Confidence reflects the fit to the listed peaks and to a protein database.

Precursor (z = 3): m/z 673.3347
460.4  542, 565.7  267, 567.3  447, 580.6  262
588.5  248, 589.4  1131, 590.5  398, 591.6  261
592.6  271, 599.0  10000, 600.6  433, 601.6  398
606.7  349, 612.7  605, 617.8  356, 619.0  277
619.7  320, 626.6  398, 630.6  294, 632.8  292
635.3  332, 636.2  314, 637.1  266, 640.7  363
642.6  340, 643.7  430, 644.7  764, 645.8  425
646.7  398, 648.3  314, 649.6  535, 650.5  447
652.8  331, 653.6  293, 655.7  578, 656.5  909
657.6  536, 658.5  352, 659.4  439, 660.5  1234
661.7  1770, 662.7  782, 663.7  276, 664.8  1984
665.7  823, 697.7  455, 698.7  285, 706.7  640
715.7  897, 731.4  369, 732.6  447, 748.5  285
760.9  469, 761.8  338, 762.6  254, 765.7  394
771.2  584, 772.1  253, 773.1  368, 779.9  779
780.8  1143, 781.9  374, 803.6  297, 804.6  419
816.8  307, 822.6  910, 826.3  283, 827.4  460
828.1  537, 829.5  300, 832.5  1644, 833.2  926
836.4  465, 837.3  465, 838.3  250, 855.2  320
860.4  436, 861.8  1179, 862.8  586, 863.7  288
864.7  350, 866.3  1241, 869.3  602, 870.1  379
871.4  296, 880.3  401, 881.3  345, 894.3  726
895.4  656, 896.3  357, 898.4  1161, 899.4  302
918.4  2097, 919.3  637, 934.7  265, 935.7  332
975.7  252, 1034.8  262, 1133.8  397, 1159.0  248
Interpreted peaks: y(5) or y(17)-H2O³⁺ at 589.4; y(6) at 660.5; b(14)²⁺ at 715.7; y(7) at 731.4; y(8) at 860.4
Suggested sequence: SFLHISSSALDEAAEIDGR
P(correct): 0.90
Alternative assignments: none
Backbone bonds with an ion: 4 of 18
Stretches of unproven order: S1-D11, E15-R19

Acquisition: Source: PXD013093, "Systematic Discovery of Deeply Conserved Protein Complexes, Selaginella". organism=Selaginella moellendorffii. Experimental condition: run type: fraction series; material: green tissue; extract: native protein extract, size exclusion chromatography; fraction: SEC fraction 23. Digestion of the proteins employed trypsin. Tandem mass spectra were obtained on Orbitrap Fusion Lumos. Fragment masses are of low resolution, good to about 0.5 m/z.